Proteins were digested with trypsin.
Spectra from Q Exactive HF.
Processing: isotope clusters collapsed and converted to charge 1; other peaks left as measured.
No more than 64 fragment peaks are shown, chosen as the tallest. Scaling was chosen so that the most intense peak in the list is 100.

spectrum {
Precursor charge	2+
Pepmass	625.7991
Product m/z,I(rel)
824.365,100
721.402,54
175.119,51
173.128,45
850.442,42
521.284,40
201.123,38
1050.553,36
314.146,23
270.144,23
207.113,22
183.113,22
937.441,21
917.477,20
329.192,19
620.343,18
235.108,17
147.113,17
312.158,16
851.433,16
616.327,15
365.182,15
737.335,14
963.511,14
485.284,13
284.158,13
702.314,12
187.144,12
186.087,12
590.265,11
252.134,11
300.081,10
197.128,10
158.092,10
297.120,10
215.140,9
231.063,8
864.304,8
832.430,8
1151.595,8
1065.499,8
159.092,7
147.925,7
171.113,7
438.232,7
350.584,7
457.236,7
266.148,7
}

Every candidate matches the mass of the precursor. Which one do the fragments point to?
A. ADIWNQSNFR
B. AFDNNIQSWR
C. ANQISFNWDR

Pick C, ANQISFNWDR.

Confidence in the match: confident, 99%
Fragment annotation: 158.092 -> a2, 159.092 -> immonium W, 175.119 -> y1, 186.087 -> b2, 297.120 -> b3-17, 314.146 -> b3, 590.265 -> y4, 737.335 -> y5, 824.365 -> y6, 937.441 -> y7, 1065.499 -> y8